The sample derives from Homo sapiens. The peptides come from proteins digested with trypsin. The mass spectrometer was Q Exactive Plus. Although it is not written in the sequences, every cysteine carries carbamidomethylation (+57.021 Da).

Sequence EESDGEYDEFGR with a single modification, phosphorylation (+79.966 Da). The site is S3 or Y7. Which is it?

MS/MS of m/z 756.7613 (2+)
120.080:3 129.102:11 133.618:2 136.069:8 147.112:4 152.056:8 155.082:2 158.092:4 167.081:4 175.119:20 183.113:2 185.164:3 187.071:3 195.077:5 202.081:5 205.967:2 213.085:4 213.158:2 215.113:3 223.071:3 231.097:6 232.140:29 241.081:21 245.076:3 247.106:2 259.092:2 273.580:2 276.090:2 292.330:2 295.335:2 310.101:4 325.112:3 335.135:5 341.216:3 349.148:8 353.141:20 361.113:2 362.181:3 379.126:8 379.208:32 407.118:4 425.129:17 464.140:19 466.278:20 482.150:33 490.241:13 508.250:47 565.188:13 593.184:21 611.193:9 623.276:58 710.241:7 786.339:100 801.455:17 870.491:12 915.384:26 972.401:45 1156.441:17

The observation of y_6 at 786.339, y_7 at 915.384 and y_8 at 972.401 is consistent with S3 and inconsistent with Y7. The answer is S3, corresponding to EES(+79.97)DGEYDEFGR.

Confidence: 0.99
Peak assignments:
m/z 120.080: Imm-F
m/z 158.092: y_1-NH3
m/z 175.119: y_1
m/z 187.071: int GE
m/z 215.113: y_2-NH3
m/z 231.097: a_2
m/z 232.140: y_2
m/z 241.081: b_2-H2O
m/z 245.076: int DE
m/z 259.092: b_2
m/z 362.181: y_3-NH3
m/z 379.208: y_3
m/z 490.241: y_4-H2O
m/z 508.250: y_4
m/z 623.276: y_5
m/z 786.339: y_6
m/z 915.384: y_7
m/z 972.401: y_8
m/z 1156.441: y_10-H3PO4